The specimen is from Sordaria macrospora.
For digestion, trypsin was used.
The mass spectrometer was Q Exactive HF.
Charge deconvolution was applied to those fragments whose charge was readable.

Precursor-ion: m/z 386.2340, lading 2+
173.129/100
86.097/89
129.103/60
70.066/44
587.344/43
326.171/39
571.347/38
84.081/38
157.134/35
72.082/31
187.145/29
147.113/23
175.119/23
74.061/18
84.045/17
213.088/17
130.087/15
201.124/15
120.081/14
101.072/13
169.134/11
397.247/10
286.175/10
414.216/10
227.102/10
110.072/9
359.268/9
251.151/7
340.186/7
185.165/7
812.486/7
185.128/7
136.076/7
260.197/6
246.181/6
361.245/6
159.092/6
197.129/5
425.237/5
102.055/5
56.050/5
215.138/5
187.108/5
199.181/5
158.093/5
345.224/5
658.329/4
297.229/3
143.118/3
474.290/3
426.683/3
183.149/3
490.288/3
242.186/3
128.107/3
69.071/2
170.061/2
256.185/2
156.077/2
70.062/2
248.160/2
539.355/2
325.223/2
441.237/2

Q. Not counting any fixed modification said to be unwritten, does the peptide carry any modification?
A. No modifications to list.

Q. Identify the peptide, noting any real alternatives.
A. TVPDLVK
Match confidence: 98%

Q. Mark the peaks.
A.
mz,ion
147.113,y1
246.181,y2
359.268,y3
474.290,y4
571.347,y5
286.175,y5 2+
201.124,b2
129.103,y1-H2O
130.087,y1-NH3
74.061,a1
173.129,a2
169.134,internal-VP-CO
197.129,internal-VP
213.088,internal-PD
326.171,internal-PDL
425.237,internal-VPDL
70.066,P immonium
72.082,V immonium
84.081,K-NH3 immonium
86.097,L/I immonium

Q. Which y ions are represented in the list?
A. y1, y2, y3, y4 and y5.

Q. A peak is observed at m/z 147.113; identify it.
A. Peak at m/z 147.113, assigned y1: the last residue (K), charge 1+.